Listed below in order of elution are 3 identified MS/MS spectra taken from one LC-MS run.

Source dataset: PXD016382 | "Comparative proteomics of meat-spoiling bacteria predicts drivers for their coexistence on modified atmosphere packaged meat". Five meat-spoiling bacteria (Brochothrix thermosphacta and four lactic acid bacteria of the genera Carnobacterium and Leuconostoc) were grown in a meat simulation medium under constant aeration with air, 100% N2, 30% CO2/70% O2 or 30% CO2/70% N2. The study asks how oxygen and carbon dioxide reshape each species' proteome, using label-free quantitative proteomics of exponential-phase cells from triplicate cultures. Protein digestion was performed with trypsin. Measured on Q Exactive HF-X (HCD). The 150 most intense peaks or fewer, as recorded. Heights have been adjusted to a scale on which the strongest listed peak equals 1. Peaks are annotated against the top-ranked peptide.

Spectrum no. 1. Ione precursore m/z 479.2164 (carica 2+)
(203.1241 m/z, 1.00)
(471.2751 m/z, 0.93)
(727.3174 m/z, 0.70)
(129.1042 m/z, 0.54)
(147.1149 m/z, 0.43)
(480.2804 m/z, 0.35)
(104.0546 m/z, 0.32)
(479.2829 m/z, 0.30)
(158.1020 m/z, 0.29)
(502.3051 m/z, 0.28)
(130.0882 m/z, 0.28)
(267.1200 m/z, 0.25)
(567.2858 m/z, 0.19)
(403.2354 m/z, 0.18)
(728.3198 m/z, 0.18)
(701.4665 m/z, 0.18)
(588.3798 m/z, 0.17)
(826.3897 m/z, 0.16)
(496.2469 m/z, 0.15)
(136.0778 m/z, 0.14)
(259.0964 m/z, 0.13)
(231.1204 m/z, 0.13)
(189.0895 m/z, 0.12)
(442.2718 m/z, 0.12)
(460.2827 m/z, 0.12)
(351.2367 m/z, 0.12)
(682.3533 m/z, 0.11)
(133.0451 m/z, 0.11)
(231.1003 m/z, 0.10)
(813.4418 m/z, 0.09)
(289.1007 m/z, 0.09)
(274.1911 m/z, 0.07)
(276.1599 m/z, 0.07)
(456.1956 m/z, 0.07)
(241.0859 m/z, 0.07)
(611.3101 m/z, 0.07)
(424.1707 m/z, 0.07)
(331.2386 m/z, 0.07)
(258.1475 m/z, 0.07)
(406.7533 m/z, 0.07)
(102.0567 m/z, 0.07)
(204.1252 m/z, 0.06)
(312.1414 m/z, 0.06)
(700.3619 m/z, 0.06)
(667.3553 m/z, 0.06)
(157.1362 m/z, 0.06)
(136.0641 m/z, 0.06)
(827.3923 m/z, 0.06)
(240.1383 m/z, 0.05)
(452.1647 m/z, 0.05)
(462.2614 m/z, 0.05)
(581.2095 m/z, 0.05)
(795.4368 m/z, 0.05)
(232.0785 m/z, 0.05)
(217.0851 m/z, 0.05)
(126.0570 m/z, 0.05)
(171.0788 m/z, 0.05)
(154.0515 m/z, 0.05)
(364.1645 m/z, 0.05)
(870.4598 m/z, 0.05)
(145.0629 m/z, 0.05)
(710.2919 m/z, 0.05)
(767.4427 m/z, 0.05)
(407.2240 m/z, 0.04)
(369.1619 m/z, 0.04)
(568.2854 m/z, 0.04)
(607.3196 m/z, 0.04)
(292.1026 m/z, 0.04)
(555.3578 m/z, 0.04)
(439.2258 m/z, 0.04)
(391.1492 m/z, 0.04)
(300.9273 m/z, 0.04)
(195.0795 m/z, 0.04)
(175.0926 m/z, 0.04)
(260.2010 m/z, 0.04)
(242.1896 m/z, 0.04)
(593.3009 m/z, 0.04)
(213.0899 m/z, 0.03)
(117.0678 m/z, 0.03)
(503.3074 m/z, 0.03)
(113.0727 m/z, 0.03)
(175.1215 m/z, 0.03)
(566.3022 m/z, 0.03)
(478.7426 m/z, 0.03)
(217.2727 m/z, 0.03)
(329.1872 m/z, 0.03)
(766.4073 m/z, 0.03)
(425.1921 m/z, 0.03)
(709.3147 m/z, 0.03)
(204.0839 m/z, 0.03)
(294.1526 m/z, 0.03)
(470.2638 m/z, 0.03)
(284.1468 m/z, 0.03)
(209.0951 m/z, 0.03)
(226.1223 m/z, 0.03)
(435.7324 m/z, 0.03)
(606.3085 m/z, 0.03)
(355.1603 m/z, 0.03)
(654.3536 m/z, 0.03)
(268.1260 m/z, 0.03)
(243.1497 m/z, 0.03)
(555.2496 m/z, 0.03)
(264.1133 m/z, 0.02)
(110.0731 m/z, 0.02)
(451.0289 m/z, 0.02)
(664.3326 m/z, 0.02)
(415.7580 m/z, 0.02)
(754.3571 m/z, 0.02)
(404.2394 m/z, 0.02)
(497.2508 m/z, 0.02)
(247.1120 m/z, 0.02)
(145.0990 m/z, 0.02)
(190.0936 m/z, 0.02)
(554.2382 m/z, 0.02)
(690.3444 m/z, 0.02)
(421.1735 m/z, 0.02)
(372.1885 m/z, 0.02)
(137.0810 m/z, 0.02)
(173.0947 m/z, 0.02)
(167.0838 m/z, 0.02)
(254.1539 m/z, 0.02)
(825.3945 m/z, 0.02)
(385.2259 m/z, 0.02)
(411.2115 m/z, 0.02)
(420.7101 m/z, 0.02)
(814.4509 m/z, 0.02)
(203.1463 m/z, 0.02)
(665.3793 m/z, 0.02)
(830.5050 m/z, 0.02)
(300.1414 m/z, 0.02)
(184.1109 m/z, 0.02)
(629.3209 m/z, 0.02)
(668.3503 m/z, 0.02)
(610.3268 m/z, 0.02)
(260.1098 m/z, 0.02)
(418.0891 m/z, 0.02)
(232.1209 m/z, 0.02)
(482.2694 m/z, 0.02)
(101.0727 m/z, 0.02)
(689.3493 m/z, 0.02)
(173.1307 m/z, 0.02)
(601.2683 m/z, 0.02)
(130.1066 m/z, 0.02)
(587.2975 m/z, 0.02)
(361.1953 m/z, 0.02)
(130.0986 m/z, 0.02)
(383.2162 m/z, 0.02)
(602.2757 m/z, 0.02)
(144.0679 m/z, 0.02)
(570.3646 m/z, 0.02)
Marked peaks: 147.1149 [y1], 276.1599 [y2], 439.2258 [y3], 496.2469 [y4], 567.2858 [y5], 284.1468 [y5++], 727.3174 [y6], 364.1645 [y6++], 826.3897 [y7], 231.1204 [b2], 391.1492 [b3], 129.1042 [y1-H2O], 130.0882 [y1-NH3], 258.1475 [y2-H2O], 709.3147 [y6-H2O], 710.2919 [y6-NH3], 355.1603 [y6-H2O++], 203.1241 [a2], 289.1007 [internal-C[Carbamidomethyl]AG], 452.1647 [internal-C[Carbamidomethyl]AGY], 102.0567 [immonium E], 104.0546 [immonium M], 133.0451 [immonium C(cam)], 136.0778 [immonium Y], 130.1066 [y1-H2O isotope], 137.0810 [immonium Y isotope], 204.1252 [a2 isotope], 232.1209 [b2 isotope], 497.2508 [y4 isotope], 568.2854 [y5 isotope], 728.3198 [y6 isotope], 827.3923 [y7 isotope]
Possible identities:
- MVC[Carbamidomethyl]AGYEK: 0.90
Taxon: Carnobacterium maltaromaticum; Neutral mass: 956.418 Da

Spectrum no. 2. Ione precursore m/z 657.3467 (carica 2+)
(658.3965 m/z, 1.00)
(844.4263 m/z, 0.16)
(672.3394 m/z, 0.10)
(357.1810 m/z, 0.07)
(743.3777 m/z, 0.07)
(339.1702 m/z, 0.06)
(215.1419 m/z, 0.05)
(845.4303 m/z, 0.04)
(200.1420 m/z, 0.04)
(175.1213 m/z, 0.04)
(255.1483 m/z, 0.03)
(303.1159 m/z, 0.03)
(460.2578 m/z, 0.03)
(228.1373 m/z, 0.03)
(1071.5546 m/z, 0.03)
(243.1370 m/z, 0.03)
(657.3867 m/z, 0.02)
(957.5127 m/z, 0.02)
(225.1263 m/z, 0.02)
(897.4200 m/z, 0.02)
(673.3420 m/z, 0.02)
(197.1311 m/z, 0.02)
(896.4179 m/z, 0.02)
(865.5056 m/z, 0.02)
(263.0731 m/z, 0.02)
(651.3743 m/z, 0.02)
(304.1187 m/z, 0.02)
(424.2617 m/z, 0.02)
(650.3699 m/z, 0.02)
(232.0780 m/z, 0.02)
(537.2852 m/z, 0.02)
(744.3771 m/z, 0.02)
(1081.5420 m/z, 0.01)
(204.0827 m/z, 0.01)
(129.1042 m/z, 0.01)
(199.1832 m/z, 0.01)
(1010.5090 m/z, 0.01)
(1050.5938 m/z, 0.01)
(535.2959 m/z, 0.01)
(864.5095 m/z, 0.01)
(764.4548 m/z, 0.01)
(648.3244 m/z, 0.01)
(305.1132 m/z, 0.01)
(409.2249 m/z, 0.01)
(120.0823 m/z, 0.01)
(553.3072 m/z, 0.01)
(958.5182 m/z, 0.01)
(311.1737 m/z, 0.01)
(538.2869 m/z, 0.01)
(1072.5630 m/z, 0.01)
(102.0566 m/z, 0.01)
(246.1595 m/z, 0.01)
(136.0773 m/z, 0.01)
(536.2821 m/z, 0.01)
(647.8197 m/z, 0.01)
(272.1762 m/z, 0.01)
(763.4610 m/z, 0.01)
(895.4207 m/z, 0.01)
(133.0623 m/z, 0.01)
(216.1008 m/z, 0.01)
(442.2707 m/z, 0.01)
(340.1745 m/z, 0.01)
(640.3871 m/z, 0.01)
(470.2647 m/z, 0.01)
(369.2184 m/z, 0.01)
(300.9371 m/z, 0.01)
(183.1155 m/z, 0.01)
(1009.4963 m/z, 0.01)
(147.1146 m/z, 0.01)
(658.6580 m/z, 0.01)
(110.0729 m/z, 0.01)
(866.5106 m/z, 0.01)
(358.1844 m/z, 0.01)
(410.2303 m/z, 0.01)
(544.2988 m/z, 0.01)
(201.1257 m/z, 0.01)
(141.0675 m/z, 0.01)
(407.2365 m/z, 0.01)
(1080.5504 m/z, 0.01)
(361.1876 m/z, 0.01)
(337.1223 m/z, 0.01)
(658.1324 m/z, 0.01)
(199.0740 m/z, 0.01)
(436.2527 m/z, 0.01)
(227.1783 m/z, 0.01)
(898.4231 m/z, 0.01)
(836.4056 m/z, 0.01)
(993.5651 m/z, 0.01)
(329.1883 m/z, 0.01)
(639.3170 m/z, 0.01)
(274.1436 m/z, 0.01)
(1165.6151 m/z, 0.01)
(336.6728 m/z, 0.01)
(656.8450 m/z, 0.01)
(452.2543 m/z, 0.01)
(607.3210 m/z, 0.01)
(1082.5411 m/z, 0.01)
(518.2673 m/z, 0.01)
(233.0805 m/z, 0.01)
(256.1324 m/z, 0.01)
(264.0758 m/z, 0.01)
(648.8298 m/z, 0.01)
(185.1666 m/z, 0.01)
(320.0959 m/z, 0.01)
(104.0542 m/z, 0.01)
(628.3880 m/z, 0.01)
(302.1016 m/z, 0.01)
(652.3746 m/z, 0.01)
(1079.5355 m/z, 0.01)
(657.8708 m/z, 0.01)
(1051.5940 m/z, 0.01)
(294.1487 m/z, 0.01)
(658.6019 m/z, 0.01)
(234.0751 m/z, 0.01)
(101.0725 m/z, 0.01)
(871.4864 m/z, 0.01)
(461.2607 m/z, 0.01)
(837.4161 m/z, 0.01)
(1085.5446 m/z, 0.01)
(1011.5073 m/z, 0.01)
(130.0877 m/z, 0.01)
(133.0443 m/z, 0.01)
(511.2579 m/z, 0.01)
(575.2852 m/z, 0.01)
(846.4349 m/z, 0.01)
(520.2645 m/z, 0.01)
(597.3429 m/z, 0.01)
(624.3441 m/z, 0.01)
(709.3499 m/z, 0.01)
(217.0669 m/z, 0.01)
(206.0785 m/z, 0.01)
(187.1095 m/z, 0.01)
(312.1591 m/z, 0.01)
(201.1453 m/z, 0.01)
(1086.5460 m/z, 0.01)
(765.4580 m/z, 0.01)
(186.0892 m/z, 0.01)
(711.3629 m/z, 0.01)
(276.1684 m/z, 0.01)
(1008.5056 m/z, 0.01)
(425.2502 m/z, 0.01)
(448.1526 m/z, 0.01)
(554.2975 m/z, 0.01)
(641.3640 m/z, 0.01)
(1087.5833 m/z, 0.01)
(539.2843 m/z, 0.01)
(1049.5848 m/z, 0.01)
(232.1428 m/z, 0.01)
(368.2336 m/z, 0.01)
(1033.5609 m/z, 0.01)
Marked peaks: 175.1213 [y1], 361.1876 [y3], 460.2578 [y4], 575.2852 [y5], 672.3394 [y6], 336.6728 [y6++], 743.3777 [y7], 844.4263 [y8], 957.5127 [y9], 1071.5546 [y10], 536.2821 [y10++], 243.1370 [b2], 357.1810 [b3], 470.2647 [b4], 225.1263 [b2-H2O], 339.1702 [b3-H2O], 452.2543 [b4-H2O], 553.3072 [b5-H2O], 624.3441 [b6-H2O], 102.0566 [a1], 215.1419 [a2], 329.1883 [a3], 442.2707 [a4], 200.1420 [internal-LN-CO], 228.1373 [internal-LN], 312.1591 [internal-PDV], 201.1453 [internal-LN-CO isotope], 340.1745 [b3-H2O isotope], 358.1844 [b3 isotope], 461.2607 [y4 isotope], 673.3420 [y6 isotope], 744.3771 [y7 isotope], 845.4303 [y8 isotope], 846.4349 [y8 2nd isotope], 958.5182 [y9 isotope], 1072.5630 [y10 isotope]
Possible identities:
- ELNITAPDVADR: 0.99
Taxon: Carnobacterium maltaromaticum; Neutral mass: 1312.679 Da
Probably co-isolated: C[Carbamidomethyl]AALGEYWQGR (2+, m/z 655.80): 232.0780 [b2], 232.1428 [y2], 303.1159 [b3], 709.3499 [y5], 895.4207 [y7], 1008.5056 [y8], 1079.5355 [y9]

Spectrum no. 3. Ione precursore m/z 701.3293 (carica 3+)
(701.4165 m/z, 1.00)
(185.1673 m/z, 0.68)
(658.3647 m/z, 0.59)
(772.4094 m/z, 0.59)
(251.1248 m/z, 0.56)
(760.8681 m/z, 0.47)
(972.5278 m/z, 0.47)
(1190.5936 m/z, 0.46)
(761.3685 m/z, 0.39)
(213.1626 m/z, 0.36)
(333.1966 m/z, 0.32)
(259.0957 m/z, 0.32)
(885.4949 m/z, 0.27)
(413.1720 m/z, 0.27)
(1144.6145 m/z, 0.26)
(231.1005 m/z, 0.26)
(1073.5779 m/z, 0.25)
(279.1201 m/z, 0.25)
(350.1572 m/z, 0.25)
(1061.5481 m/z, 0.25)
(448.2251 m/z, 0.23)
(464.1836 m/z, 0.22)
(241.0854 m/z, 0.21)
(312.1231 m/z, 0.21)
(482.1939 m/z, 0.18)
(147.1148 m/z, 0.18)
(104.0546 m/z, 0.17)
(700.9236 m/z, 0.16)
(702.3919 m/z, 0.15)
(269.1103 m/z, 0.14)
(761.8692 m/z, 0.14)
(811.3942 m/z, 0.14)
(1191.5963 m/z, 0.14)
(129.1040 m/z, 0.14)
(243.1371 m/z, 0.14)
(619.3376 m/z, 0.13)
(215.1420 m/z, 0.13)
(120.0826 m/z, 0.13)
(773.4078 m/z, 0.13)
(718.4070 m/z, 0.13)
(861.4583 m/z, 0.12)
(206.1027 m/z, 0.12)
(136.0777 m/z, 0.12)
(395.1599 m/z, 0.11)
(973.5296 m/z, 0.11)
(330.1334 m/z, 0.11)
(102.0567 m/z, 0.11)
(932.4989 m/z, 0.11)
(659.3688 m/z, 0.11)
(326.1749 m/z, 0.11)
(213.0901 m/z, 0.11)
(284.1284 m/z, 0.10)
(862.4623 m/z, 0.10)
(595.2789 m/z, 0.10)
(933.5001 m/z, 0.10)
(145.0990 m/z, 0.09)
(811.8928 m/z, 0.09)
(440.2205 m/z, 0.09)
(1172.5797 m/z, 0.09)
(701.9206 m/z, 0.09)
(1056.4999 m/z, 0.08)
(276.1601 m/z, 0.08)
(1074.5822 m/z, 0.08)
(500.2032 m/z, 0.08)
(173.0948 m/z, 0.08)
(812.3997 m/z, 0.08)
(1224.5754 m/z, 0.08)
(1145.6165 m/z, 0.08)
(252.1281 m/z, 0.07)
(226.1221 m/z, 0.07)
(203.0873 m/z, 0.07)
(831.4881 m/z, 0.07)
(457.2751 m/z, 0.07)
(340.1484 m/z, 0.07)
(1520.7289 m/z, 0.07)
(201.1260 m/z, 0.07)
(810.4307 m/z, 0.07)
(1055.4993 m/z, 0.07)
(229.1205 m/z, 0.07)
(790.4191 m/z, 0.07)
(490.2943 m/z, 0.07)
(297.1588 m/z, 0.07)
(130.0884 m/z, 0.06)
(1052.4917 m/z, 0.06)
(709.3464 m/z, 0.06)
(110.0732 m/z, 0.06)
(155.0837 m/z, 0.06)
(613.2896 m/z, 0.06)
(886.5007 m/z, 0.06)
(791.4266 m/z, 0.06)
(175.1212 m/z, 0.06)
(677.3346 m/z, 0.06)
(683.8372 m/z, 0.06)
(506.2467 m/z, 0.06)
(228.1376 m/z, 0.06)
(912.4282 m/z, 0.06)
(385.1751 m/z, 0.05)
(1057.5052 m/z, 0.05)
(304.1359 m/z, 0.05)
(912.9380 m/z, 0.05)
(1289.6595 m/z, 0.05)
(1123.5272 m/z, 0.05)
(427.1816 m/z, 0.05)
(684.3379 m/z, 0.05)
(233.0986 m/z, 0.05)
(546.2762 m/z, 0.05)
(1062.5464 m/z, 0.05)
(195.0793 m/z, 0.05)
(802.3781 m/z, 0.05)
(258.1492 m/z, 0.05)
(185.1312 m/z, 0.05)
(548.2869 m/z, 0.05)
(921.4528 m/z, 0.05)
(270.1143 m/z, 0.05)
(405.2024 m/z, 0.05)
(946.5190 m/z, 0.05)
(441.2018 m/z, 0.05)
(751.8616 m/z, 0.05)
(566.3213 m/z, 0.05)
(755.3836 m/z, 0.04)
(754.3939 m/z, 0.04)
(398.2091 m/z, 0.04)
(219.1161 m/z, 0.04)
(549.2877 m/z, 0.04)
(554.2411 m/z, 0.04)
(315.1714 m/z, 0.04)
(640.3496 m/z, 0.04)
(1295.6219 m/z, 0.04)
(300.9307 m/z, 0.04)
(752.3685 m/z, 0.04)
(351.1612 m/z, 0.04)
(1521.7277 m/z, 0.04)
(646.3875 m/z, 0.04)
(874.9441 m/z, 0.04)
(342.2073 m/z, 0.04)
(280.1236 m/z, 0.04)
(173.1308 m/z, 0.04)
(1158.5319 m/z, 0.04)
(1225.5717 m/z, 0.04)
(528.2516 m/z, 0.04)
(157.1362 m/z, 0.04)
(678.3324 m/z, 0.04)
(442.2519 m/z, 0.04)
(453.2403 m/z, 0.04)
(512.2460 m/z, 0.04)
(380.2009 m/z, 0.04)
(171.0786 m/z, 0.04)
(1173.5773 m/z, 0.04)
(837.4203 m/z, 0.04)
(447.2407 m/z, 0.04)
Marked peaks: 147.1148 [y1], 276.1601 [y2], 405.2024 [y3], 646.3875 [y5], 921.4528 [y7], 1052.4917 [y8], 1123.5272 [y9], 1224.5754 [y10], 1295.6219 [y11], 683.8372 [y12++], 1520.7289 [y14], 760.8681 [y14++], 811.3942 [y15++], 912.4282 [y17++], 279.1201 [b2], 350.1572 [b3], 129.1040 [y1-H2O], 130.0884 [y1-NH3], 258.1492 [y2-H2O], 751.8616 [y14-H2O++], 802.3781 [y15-H2O++], 251.1248 [a2], 226.1221 [internal-PGA], 297.1588 [internal-PGAA], 304.1359 [internal-AMT], 315.1714 [internal-AATA], 398.2091 [internal-PGAAT], 102.0567 [immonium E], 104.0546 [immonium M], 120.0826 [immonium F], 252.1281 [a2 isotope], 280.1236 [b2 isotope], 351.1612 [b3 isotope], 684.3379 [y12++ isotope], 752.3685 [y14-H2O++ isotope], 761.3685 [y14++ isotope], 761.8692 [y14++ 2nd isotope], 811.8928 [y15++ isotope], 812.3997 [y15++ 2nd isotope], 912.9380 [y17++ isotope], 1225.5717 [y10 isotope], 1521.7277 [y14 isotope]
Possible identities:
- MFAMTPGAATAMC[Carbamidomethyl]DKLEEK: 0.99
Taxon: Carnobacterium maltaromaticum; Neutral mass: 2100.966 Da
Probably co-isolated: MHALLTGESDLAALETHYK (3+, m/z 700.70): 269.1103 [b2], 340.1484 [b3], 447.2407 [y3], 548.2869 [y4], 566.3213 [b5], 677.3346 [y5], 790.4191 [y6], 861.4583 [y7], 932.4989 [y8], 1055.4993 [b10]